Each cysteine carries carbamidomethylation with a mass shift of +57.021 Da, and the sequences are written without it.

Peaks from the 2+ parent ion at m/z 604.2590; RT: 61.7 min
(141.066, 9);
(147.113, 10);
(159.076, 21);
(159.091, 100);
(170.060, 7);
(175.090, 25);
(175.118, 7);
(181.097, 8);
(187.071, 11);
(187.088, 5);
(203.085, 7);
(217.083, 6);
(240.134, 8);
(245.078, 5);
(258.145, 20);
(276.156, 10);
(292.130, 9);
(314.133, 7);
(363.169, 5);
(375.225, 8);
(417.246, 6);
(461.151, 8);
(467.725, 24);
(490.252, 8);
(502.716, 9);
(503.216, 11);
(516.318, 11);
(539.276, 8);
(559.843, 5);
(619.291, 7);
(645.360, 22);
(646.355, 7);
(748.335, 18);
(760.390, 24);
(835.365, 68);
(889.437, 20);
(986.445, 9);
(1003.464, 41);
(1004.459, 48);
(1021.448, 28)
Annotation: {"y1": 147.113, "y2": 276.156, "y3": 375.225, "y4": 490.252, "y5": 619.291, "y6": 748.335, "y7": 835.365, "y8": 1021.448, "b2": 187.071, "y2-H2O": 258.145, "y8-NH3 2+": 502.716, "a2": 159.076, "internal-SE": 217.083, "internal-ED": 245.078, "internal-SEED": 461.151, "W immonium": 159.091, "y8-NH3 2+ iso1": 503.216}
Peptide matches:
1. GEWSEEDVEK 99%
Formula: C51H74N12O22
Error: -0.5 ppm
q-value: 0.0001
From protein: Arginine--tRNA ligase (argS, Q6MLI2)
Organism: Bdellovibrio bacteriovorus
Residues whose order the peaks leave open: G1-E2
Probably mixed in: AMNEDEVIER (2+, m/z 603.28): y1 175.118, b2 203.085, y3 417.246, y4 516.318, y5 645.360, y8 1003.464

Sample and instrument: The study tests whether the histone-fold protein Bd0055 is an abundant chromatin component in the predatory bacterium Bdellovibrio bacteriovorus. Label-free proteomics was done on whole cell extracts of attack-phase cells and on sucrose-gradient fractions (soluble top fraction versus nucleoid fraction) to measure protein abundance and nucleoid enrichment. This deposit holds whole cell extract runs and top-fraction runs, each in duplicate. Sample details: organism: Bdellovibrio bacteriovorus; material: cells; extract: whole cell extract; method: Q Exactive, HCD, 120 min gradient. Digestion was done with trypsin. Fragmentation: HCD.